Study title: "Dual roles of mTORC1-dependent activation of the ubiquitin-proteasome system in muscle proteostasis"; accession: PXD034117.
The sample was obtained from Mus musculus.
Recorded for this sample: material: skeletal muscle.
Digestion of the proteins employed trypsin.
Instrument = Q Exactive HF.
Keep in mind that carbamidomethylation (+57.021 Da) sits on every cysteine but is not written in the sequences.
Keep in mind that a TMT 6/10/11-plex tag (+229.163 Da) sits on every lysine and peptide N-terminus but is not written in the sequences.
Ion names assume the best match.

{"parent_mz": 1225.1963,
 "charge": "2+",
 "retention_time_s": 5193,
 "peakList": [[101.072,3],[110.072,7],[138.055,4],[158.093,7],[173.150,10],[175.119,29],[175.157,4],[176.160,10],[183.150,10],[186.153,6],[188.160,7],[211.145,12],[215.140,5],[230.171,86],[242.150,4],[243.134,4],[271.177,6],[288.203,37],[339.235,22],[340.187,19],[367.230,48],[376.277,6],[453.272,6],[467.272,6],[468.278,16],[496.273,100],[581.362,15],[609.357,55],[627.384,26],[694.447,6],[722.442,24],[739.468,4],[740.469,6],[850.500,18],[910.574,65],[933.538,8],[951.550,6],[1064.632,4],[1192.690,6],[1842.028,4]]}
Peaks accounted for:
175.119 → y1 +R
288.203 → y2 +I
627.384 → y5 +PLE
740.469 → y6 +I
910.574 → y8 +GL
367.230 → b1 +H
496.273 → b2 +E
609.357 → b3 +I
722.442 → b4 +I
850.500 → b5 +Q
951.550 → b6 +T
1064.632 → b7 +L
1192.690 → b8 +Q
158.093 → y1-NH3
271.177 → y2-NH3
933.538 → b6-H2O
339.235 → a1
468.278 → a2
581.362 → a3
694.447 → a4
183.150 → int(IP-CO)
211.145 → int(IP)
215.140 → int(TL)
242.150 → int(IQ)
243.134 → int(EI)
340.187 → int(PLE)
453.272 → int(IPLE)
101.072 → imm. Q
110.072 → imm. H
230.171 → tag ion
Suggested sequence: HEIIQTLQMTDGLIPLEIR
Certainty: 0.99
Also possible: none
Calculated mass: 2448.3613 Da
Share of listed intensity explained: 92%
Cleavages seen: 13 of 18
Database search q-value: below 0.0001
Observed mass: 2448.378 Da
Order not fixed by the main ion series: M9-D11, G12-L13, P15-E17